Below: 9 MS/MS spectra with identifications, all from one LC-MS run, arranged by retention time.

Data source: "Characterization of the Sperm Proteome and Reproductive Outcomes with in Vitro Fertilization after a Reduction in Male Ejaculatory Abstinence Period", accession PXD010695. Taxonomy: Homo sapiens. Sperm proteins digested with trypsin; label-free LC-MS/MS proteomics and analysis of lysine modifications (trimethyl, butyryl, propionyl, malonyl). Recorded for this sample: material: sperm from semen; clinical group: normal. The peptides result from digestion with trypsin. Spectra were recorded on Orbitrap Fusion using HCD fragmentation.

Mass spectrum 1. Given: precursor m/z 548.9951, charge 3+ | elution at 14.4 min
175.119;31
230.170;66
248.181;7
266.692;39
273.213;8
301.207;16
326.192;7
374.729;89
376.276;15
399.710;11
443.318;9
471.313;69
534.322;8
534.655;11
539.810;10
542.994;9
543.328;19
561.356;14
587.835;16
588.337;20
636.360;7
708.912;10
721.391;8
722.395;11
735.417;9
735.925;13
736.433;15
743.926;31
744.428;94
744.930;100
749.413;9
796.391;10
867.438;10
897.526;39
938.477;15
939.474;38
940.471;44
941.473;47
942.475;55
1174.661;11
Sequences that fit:
1) [+42.0106]-AK[+229.1629]PLTDSEK[+229.1629]R [90%]
Calculated monoisotopic mass: 1643.9612 Da; Measured neutral mass: 1643.963 Da; Order not shown by the fragments: A1-K2, P3-D6, S7-E8
Identified fragments: 175.119 -> y(1), 266.692 -> y(2)++, 374.729 -> y(4)++, 1174.661 -> y(8), 587.835 -> y(8)++, 471.313 -> b(2), 897.526 -> b(6), 735.925 -> b(9)++, 443.318 -> a(2), 542.994 -> p-H2O+++, 230.170 -> cleaved tag, 588.337 -> y(8)++ isotope, 736.433 -> b(9)++ isotope

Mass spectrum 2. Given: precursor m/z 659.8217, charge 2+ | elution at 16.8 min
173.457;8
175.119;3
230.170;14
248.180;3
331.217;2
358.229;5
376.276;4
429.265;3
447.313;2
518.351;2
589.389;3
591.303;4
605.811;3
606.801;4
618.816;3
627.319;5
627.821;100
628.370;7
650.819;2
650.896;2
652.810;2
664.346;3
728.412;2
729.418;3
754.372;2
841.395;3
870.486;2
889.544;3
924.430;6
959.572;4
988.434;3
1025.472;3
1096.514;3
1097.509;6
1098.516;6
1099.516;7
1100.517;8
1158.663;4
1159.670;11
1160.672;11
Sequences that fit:
1) [+229.1629]-TMEYSM[+15.9949]VGR [90%]
Calculated monoisotopic mass: 1317.6260 Da; Measured neutral mass: 1317.629 Da; Order not shown by the fragments: M2-E3, V7-G8
Identified fragments: 175.119 -> y(1), 331.217 -> b(1), 591.303 -> b(3), 754.372 -> b(4), 841.395 -> b(5), 988.434 -> b(6), 664.346 -> y(6)-CH4SO, 924.430 -> y(8)-CH4SO, 627.821 -> p-CH4SO++, 650.819 -> p-H2O++, 230.170 -> cleaved tag
Probably co-isolated: [+229.1629]-QAGLEAAAK[+229.1629], charge 2, m/z 658.90; its peaks: 376.276 -> y(1), 429.265 -> b(2), 447.313 -> y(2), 518.351 -> y(3), 589.389 -> y(4), 728.412 -> b(5), 870.486 -> b(7), 959.572 -> y(8)

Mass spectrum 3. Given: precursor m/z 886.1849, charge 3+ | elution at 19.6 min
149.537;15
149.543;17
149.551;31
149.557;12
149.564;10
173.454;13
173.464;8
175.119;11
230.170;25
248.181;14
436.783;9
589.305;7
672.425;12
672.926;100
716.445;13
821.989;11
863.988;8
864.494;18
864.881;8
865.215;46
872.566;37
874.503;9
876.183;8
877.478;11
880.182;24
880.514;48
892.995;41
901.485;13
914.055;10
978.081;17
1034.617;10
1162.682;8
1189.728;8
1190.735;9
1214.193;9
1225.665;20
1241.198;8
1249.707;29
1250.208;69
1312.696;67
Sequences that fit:
1) [+229.1629]-VK[+229.1629]ADK[+229.1629]DSPNLAQLQQASR [99%]
Calculated monoisotopic mass: 2655.5276 Da; Measured neutral mass: 2655.533 Da; Order not shown by the fragments: V1-D4, K5-D6, P8-N9, A16-S17
Identified fragments: 175.119 -> y(1), 589.305 -> y(5), 901.485 -> y(8), 1225.665 -> y(11), 1312.696 -> y(12), 892.995 -> y(14)++, 872.566 -> b(4), 436.783 -> b(4)++, 672.926 -> b(6)++, 716.445 -> b(7)++, 821.989 -> b(9)++, 914.055 -> b(11)++, 978.081 -> b(12)++, 1034.617 -> b(13)++, 1162.682 -> b(15)++, 880.182 -> p-H2O+++, 880.514 -> p-NH3+++, 230.170 -> cleaved tag

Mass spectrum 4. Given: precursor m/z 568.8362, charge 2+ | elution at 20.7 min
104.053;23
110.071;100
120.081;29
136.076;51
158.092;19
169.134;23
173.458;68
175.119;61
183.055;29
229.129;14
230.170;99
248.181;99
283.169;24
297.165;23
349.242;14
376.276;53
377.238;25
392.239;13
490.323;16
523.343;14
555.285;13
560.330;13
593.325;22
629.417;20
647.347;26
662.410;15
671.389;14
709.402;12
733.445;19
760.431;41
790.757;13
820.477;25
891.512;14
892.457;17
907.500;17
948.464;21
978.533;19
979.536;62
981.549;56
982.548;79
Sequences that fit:
1) [+229.1629]-FITAASAAR [99%]
Calculated monoisotopic mass: 1135.6552 Da; Measured neutral mass: 1135.658 Da; Order not shown by the fragments: T3-A4
Identified fragments: 175.119 -> y(1), 647.347 -> y(7), 760.431 -> y(8), 377.238 -> b(1), 490.323 -> b(2), 662.410 -> b(4), 733.445 -> b(5), 820.477 -> b(6), 891.512 -> b(7), 158.092 -> y(1)-NH3, 229.129 -> y(2)-NH3, 349.242 -> a(1), 120.081 -> F immonium, 230.170 -> cleaved tag

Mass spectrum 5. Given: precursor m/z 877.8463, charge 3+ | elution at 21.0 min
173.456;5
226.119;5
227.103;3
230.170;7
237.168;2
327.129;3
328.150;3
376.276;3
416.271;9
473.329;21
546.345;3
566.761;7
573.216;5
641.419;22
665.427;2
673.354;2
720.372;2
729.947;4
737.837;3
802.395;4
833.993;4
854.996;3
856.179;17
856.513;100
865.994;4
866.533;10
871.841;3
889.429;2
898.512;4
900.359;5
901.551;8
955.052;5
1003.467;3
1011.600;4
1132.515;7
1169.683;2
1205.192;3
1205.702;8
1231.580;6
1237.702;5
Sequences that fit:
1) [+229.1629]-K[+229.1629]AQDK[+229.1629]AESYSLISM[+15.9949]K[+229.1629] [90%]
Calculated monoisotopic mass: 2630.5125 Da; Measured neutral mass: 2630.517 Da; Order not shown by the fragments: K1-D4, K5-A6, S8-Y9, S13-M14
Identified fragments: 376.276 -> y(1), 865.994 -> y(11)++, 901.551 -> b(4), 665.427 -> b(6)++, 729.947 -> b(7)++, 854.996 -> b(9)++, 898.512 -> b(10)++, 955.052 -> b(11)++, 1011.600 -> b(12)++, 546.345 -> y(3)-CH4SO, 833.993 -> y(11)-CH4SO++, 856.513 -> p-CH4SO+++, 871.841 -> p-H2O+++, 230.170 -> cleaved tag

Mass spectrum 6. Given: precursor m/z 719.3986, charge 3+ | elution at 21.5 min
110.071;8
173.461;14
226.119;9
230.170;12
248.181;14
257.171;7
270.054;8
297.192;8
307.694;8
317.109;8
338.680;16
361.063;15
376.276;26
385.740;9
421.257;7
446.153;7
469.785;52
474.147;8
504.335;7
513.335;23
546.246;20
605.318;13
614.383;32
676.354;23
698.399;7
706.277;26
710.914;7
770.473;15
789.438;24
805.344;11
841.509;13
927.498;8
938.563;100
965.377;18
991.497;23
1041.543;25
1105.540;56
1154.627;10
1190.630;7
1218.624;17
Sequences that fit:
1) [+229.1629]-EM[+15.9949]VALSDNIPAGVTHK[+229.1629] [99%]
Calculated monoisotopic mass: 2155.1713 Da; Measured neutral mass: 2155.174 Da; Order not shown by the fragments: E1-V3, S6-D7, G12-V13
Identified fragments: 376.276 -> y(1), 513.335 -> y(2), 257.171 -> y(2)++, 614.383 -> y(3), 307.694 -> y(3)++, 770.473 -> y(5), 385.740 -> y(5)++, 841.509 -> y(6), 421.257 -> y(6)++, 938.563 -> y(7), 469.785 -> y(7)++, 605.318 -> b(3), 676.354 -> b(4), 789.438 -> b(5), 991.497 -> b(7), 1105.540 -> b(8), 1218.624 -> b(9), 927.498 -> b(7)-CH4SO, 1041.543 -> b(8)-CH4SO, 1154.627 -> b(9)-CH4SO, 1190.630 -> a(9), 226.119 -> PAG internal, 317.109 -> SDN internal, 110.071 -> H immonium, 230.170 -> cleaved tag

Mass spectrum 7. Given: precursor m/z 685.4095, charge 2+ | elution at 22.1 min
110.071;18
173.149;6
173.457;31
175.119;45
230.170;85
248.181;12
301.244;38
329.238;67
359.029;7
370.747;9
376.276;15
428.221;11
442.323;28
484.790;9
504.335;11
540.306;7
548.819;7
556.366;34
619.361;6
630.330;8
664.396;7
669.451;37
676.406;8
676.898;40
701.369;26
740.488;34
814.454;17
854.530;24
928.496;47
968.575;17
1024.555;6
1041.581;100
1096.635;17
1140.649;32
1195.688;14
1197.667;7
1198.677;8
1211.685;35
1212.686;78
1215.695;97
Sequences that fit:
1) [+229.1629]-VLNLANNQVR [99%]
Calculated monoisotopic mass: 1368.8040 Da; Measured neutral mass: 1368.804 Da; Order not shown by the fragments: none
Identified fragments: 175.119 -> y(1), 630.330 -> y(5), 701.369 -> y(6), 814.454 -> y(7), 928.496 -> y(8), 1041.581 -> y(9), 329.238 -> b(1), 442.323 -> b(2), 556.366 -> b(3), 669.451 -> b(4), 740.488 -> b(5), 854.530 -> b(6), 968.575 -> b(7), 1096.635 -> b(8), 1024.555 -> y(9)-NH3, 301.244 -> a(1), 676.406 -> p-H2O++, 676.898 -> p-NH3++, 230.170 -> cleaved tag

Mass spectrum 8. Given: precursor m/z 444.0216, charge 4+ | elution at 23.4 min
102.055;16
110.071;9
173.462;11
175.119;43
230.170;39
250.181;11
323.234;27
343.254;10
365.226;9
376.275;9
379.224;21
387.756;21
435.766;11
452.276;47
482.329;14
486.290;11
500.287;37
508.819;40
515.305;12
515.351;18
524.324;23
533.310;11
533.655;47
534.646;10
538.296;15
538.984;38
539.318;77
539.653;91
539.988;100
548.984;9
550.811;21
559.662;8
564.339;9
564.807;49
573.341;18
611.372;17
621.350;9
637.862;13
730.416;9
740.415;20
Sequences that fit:
1) [+229.1629]-LREEIEELK[+229.1629]R [99%]
Calculated monoisotopic mass: 1772.0562 Da; Measured neutral mass: 1772.057 Da; Order not shown by the fragments: none
Identified fragments: 175.119 -> y(1), 323.234 -> y(3)++, 387.756 -> y(4)++, 452.276 -> y(5)++, 508.819 -> y(6)++, 573.341 -> y(7)++, 637.862 -> y(8)++, 343.254 -> b(1), 250.181 -> b(2)++, 379.224 -> b(4)++, 435.766 -> b(5)++, 500.287 -> b(6)++, 564.807 -> b(7)++, 621.350 -> b(8)++, 533.655 -> b(9)+++, 515.351 -> y(2)-NH3, 564.339 -> y(7)-H2O++, 482.329 -> b(2)-NH3, 611.372 -> b(3)-NH3, 740.415 -> b(4)-NH3, 102.055 -> E immonium, 230.170 -> cleaved tag

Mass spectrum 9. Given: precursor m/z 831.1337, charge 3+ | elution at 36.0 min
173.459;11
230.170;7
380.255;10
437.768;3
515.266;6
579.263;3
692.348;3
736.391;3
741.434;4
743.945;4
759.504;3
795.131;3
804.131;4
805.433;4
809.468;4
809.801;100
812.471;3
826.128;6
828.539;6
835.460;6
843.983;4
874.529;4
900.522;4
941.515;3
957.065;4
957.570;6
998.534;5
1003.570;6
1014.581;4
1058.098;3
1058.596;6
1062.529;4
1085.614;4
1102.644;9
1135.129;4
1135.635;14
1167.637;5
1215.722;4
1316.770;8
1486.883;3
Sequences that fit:
1) [+229.1629]-M[+15.9949]SDILAEGITIVEDINK[+229.1629]R [99%]
Calculated monoisotopic mass: 2490.3769 Da; Measured neutral mass: 2490.379 Da; Order not shown by the fragments: A6-E7, I15-R18
Identified fragments: 759.504 -> y(4), 380.255 -> y(4)++, 874.529 -> y(5), 437.768 -> y(5)++, 1003.570 -> y(6), 1102.644 -> y(7), 1215.722 -> y(8), 1316.770 -> y(9), 1486.883 -> y(11), 743.945 -> y(11)++, 843.983 -> y(13)++, 900.522 -> y(14)++, 957.065 -> y(15)++, 1014.581 -> y(16)++, 1058.098 -> y(17)++, 579.263 -> b(3), 692.348 -> b(4), 805.433 -> b(5), 1062.529 -> b(8), 1085.614 -> y(7)-NH3, 515.266 -> b(3)-CH4SO, 741.434 -> b(5)-CH4SO, 812.471 -> b(6)-CH4SO, 941.515 -> b(7)-CH4SO, 998.534 -> b(8)-CH4SO, 809.801 -> p-CH4SO+++, 230.170 -> cleaved tag, 957.570 -> y(15)++ isotope, 1058.596 -> y(17)++ isotope